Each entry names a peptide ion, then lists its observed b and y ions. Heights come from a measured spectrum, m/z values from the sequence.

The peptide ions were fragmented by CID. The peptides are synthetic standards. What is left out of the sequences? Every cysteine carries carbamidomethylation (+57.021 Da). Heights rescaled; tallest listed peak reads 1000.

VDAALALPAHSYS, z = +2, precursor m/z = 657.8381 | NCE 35
215.103 : 30 <b2>
286.140 : 70 <b3>
356.145 : 40 <y3>
357.177 : 90 <b4>
423.211 : 10 <y8^2+>
470.261 : 340 <b5>
479.753 : 10 <y9^2+>
480.269 : 20 <b10^2+>
493.204 : 150 <y4>
515.272 : 70 <y10^2+>
523.785 : 100 <b11^2+>
541.298 : 720 <b6>
550.790 : 40 <y11^2+>
564.241 : 90 <y5>
605.317 : 830 <b12^2+>
608.304 : 210 <y12^2+>
661.294 : 20 <y6>
751.435 : 10 <b8>
774.378 : 880 <y7>
822.472 : 30 <b9>
845.415 : 1000 <y8>
958.499 : 330 <y9>
959.531 : 180 <b10>
1029.536 : 70 <y10>
1046.563 : 60 <b11>
1100.573 : 40 <y11>
1209.626 : 40 <b12>

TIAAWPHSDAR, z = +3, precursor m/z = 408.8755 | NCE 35
215.139 : 80 <b2>
246.156 : 30 <y2>
341.667 : 10 <y6^2+>
434.707 : 20 <y7^2+>
470.225 : 40 <y8^2+>
505.744 : 1000 <y9^2+>
562.286 : 10 <y10^2+>
682.327 : 20 <y6>

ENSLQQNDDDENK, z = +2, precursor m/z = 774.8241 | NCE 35
244.093 : 40 <b2>
261.156 : 100 <y2>
331.125 : 60 <b3>
390.198 : 80 <y3>
425.165 : 10 <y7^2+>
444.209 : 60 <b4>
505.225 : 170 <y4>
553.223 : 130 <y9^2+>
572.267 : 140 <b5>
609.765 : 130 <y10^2+>
620.252 : 200 <y5>
653.281 : 230 <y11^2+>
700.326 : 140 <b6>
710.303 : 30 <y12^2+>
735.279 : 370 <y6>
814.369 : 60 <b7>
849.322 : 790 <y7>
929.396 : 50 <b8>
977.381 : 1000 <y8>
1044.423 : 80 <b9>
1105.439 : 750 <y9>
1159.450 : 90 <b10>
1218.523 : 110 <y10>
1288.492 : 70 <b11>
1305.555 : 210 <y11>
1402.535 : 70 <b12>

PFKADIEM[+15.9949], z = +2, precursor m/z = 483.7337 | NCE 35
166.053 : 540 <y1>
245.128 : 200 <b2>
280.147 : 60 <b5^2+>
295.096 : 170 <y2>
336.689 : 70 <b6^2+>
373.223 : 140 <b3>
401.211 : 190 <b7^2+>
408.180 : 180 <y3>
435.207 : 20 <y7^2+>
444.261 : 100 <b4>
523.207 : 60 <y4>
559.287 : 280 <b5>
594.244 : 130 <y5>
672.372 : 440 <b6>
722.339 : 640 <y6>
801.414 : 1000 <b7>
869.407 : 300 <y7>

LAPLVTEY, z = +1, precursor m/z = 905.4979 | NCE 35
282.181 : 10 <b3>
395.265 : 50 <b4>
412.171 : 20 <y3>
494.334 : 240 <b5>
511.240 : 40 <y4>
595.381 : 100 <b6>
721.377 : 1000 <y6>
724.424 : 480 <b7>

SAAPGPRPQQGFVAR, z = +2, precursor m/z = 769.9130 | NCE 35
345.224 : 10 <y3>
451.746 : 20 <y8^2+>
492.293 : 20 <y4>
524.270 : 20 <b11^2+>
549.314 : 50 <y5>
578.323 : 50 <y10^2+>
597.804 : 70 <b12^2+>
606.833 : 20 <y11^2+>
637.342 : 120 <b7>
647.339 : 1000 <b13^2+>
655.360 : 240 <y12^2+>
677.373 : 40 <y6>
682.857 : 200 <b14^2+>
690.878 : 50 <y13^2+>
726.397 : 30 <y14^2+>
734.394 : 20 <b8>
805.432 : 20 <y7>
862.453 : 30 <b9>
902.484 : 390 <y8>
990.512 : 50 <b10>
1047.533 : 50 <b11>
1194.601 : 90 <b12>
1293.670 : 130 <b13>
1364.707 : 190 <b14>

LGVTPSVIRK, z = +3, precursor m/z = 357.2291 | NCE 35
171.113 : 60 <b2>
258.187 : 10 <y4^2+>
270.181 : 10 <b3>
350.229 : 80 <y6^2+>
400.753 : 160 <y7^2+>
416.298 : 20 <y3>
450.287 : 430 <y8^2+>
478.798 : 1000 <y9^2+>
699.451 : 20 <y6>

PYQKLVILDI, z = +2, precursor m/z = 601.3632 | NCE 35
247.129 : 160 <y2>
261.123 : 80 <b2>
315.684 : 20 <b5^2+>
360.213 : 110 <y3>
365.218 : 20 <b6^2+>
389.182 : 60 <b3>
421.760 : 50 <b7^2+>
471.305 : 20 <y8^2+>
473.297 : 160 <y4>
478.302 : 230 <b8^2+>
517.277 : 50 <b4>
535.816 : 1000 <b9^2+>
552.837 : 30 <y9^2+>
572.365 : 120 <y5>
630.361 : 70 <b5>
685.449 : 10 <y6>
729.429 : 290 <b6>
813.544 : 80 <y7>
842.513 : 430 <b7>
941.603 : 190 <y8>
955.598 : 280 <b8>
1070.625 : 70 <b9>
1104.666 : 20 <y9>

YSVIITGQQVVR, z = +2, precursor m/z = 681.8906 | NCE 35
251.103 : 20 <b2>
274.187 : 90 <y2>
350.171 : 80 <b3>
373.256 : 70 <y3>
463.255 : 210 <b4>
501.314 : 110 <y4>
507.309 : 40 <y9^2+>
556.843 : 110 <y10^2+>
576.339 : 210 <b5>
600.359 : 20 <y11^2+>
629.373 : 140 <y5>
686.394 : 130 <y6>
734.408 : 40 <b7>
787.442 : 1000 <y7>
862.467 : 60 <b8>
900.526 : 740 <y8>
990.525 : 60 <b9>
1013.610 : 240 <y9>
1089.594 : 110 <b10>
1112.679 : 40 <y10>
1188.662 : 140 <b11>

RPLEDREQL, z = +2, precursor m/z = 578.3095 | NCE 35
254.161 : 207 <b2>
367.245 : 103 <b3>
384.212 : 310 <b6^2+>
448.733 : 552 <b7^2+>
496.288 : 586 <b4>
500.259 : 172 <y8^2+>
512.762 : 655 <b8^2+>
545.304 : 1000 <y4>
611.315 : 931 <b5>
660.331 : 552 <y5>
767.416 : 34 <b6>
789.374 : 172 <y6>
902.458 : 241 <y7>
999.511 : 759 <y8>

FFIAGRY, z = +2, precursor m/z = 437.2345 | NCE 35
182.081 : 10 <y1>
290.166 : 30 <y5^2+>
295.144 : 670 <b2>
346.698 : 10 <b6^2+>
363.700 : 40 <y6^2+>
395.204 : 220 <y3>
408.228 : 220 <b3>
466.241 : 440 <y4>
479.265 : 130 <b4>
579.325 : 1000 <y5>
692.388 : 30 <b6>
726.393 : 30 <y6>

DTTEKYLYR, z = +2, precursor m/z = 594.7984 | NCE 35
175.119 : 20 <y1>
217.082 : 10 <b2>
338.182 : 70 <y2>
371.716 : 30 <y5^2+>
436.237 : 20 <y6^2+>
447.172 : 20 <b4>
451.266 : 140 <y3>
486.761 : 140 <y7^2+>
537.285 : 1000 <y8^2+>
575.267 : 20 <b5>
614.330 : 450 <y4>
738.330 : 40 <b6>
742.425 : 340 <y5>
851.415 : 30 <b7>
871.467 : 180 <y6>
972.515 : 50 <y7>
1014.478 : 30 <b8>

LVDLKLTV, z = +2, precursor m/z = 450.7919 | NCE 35
213.160 : 316 <b2>
219.134 : 18 <y2>
328.187 : 53 <b3>
392.252 : 140 <b7^2+>
394.250 : 53 <y7^2+>
441.271 : 281 <b4>
460.313 : 53 <y4>
573.397 : 70 <y5>
682.450 : 35 <b6>
688.424 : 1000 <y6>
783.497 : 140 <b7>
787.492 : 35 <y7>